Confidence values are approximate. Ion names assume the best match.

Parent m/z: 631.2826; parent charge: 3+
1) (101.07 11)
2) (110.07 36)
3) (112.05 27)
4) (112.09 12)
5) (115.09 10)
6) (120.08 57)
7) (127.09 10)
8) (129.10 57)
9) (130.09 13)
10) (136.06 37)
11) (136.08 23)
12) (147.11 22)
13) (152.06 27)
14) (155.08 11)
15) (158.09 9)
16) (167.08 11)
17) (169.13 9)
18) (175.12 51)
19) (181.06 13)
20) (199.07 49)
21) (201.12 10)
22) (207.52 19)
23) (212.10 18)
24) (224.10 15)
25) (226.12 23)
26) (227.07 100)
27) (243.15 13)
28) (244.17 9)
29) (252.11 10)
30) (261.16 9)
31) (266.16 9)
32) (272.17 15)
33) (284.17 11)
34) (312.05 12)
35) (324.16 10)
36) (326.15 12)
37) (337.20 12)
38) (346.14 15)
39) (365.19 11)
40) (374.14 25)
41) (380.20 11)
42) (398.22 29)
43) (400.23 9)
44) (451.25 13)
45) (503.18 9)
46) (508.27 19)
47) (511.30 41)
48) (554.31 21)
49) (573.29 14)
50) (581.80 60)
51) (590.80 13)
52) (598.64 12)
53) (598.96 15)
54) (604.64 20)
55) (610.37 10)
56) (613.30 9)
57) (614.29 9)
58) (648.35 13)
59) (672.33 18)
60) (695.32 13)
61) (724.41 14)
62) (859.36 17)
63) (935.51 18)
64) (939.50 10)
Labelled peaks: 110.07 imm H | 120.08 imm F | 129.10 y1-H2O | 130.09 y1-NH3 | 147.11 y1 | 227.07 b2-H3PO4 | 252.11 internal GGH | 284.17 y2 | 326.15 internal NPN | 365.19 internal LGGH | 374.14 b3-H3PO4 | 380.20 y4-H2O | 398.22 y4 | 503.18 b4-H3PO4 | 511.30 y5 | 610.37 y6 | 724.41 y7 | 859.36 b7-H3PO4 | 935.51 y9
Candidate: [+42.0106]-S[+79.9663]DFENKNPNNVLGGHK (confidence 99%)
Monoisotopic mass: 1890.8262 Da
Precursor error: -0.1 ppm
Organism: Neurospora crassa
Residues the ladder does not order: S1-N7, P8-N9

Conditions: The sample was obtained from Neurospora crassa. Recorded for this sample: strain: FGSC 2489; genotype: wild type; medium: Vogel's salts, pre-grown on 2% sucrose; treatment: D-glucose; dose: 2 mM; time: 2 minute; extract: IMAC phosphopeptide enrichment. Digestion: trypsin. Instrument: Q Exactive.